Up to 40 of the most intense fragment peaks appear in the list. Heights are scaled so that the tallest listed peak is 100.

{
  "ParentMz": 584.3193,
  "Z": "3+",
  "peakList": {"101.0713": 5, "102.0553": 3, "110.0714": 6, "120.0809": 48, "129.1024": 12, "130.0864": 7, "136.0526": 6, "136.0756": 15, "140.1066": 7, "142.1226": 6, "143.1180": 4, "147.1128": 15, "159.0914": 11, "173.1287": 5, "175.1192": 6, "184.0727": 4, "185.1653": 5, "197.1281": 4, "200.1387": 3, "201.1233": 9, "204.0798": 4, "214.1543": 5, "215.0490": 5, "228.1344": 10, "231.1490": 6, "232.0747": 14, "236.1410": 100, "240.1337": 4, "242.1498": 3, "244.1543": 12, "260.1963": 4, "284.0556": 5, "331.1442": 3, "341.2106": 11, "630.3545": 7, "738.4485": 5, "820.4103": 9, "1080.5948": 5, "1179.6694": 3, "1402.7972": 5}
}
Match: AC(cam)VQLVDNLVEHILK
Confidence: 99%
Chemical formula: C77H131N21O23S
Calculated mass: 1749.9447 Da
Mass error: -4.9 ppm
Cleavages seen: 7 of 14
Source protein: Nipped-B-like protein A (nipbla, F5HSE3)
Position in protein: 1502-1516
Measured neutral mass: 1749.936 Da
Order not shown by the fragments: A1-C2, Q4-L5, D7-L9, V10-I13
Ions assigned:
imm(Q)	101.0713
imm(E)	102.0553
imm(H)	110.0714
y1-H2O	129.1024
y1-NH3	130.0864
y1	147.1128
a2	204.0798
b2	232.0747
y2	260.1963
b3	331.1442
y6	738.4485
y9	1080.5948
y10	1179.6694
y12-H2O	1402.7972

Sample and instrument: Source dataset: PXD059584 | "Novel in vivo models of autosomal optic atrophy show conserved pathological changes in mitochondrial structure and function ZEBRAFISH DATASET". The sample comes from Danio rerio. Sample conditions: material: larval heads. The protein sample was treated with trypsin for digestion. Instrument | Q Exactive. Fragments with a clear isotope pattern were recalculated as singly charged ions.